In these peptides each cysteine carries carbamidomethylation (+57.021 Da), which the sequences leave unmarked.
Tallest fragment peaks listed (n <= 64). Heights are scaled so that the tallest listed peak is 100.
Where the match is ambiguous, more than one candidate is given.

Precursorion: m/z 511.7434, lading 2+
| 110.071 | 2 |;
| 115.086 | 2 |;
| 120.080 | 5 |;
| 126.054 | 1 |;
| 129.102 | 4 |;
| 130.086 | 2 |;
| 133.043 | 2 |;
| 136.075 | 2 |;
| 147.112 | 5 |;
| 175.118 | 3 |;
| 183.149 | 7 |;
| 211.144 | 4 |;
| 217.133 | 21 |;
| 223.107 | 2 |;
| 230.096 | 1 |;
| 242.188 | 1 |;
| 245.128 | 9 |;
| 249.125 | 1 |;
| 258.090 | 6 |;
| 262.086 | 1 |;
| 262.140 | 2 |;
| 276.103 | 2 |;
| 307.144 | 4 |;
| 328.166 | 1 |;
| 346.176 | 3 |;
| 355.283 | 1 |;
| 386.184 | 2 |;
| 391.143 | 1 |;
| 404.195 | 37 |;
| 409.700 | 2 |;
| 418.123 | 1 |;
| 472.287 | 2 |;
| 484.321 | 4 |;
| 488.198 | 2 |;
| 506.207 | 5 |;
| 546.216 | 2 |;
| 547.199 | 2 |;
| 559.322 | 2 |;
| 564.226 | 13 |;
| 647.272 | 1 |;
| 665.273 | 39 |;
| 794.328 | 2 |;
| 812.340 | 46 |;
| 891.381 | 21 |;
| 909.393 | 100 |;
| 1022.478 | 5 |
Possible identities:
- IPFTCPCK, probability 0.99
Monoisotopic mass: 1021.4725 Da; Bonds covered: 7 of 7; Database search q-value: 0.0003; Observed mass: 1021.472 Da; Residues whose order the peaks leave open: none
Marked peaks:
- 147.11: y1
- 307.14: y2
- 404.20: y3
- 564.23: y4
- 665.27: y5
- 812.34: y6
- 909.39: y7
- 211.14: b2
- 129.10: y1-H2O
- 130.09: y1-NH3
- 386.18: y3-H2O
- 546.22: y4-H2O
- 547.20: y4-NH3
- 794.33: y6-H2O
- 891.38: y7-H2O
- 183.15: a2
- 1022.48: precursor
- 217.13: internal PF-CO
- 230.10: internal CP-CO
- 245.13: internal PF
- 249.13: internal FT
- 258.09: internal CP
- 262.09: internal TC
- 328.17: internal PFT-H2O
- 346.18: internal PFT
- 418.12: internal CPC
- 506.21: internal PFTC
- 120.08: imm F
- 133.04: imm C(cam)

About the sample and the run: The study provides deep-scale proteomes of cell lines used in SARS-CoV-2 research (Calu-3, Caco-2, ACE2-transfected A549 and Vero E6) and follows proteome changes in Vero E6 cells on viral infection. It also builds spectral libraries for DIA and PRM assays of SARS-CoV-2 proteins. The proteins were cleaved with trypsin. Acquisition instrument: Orbitrap Fusion Lumos.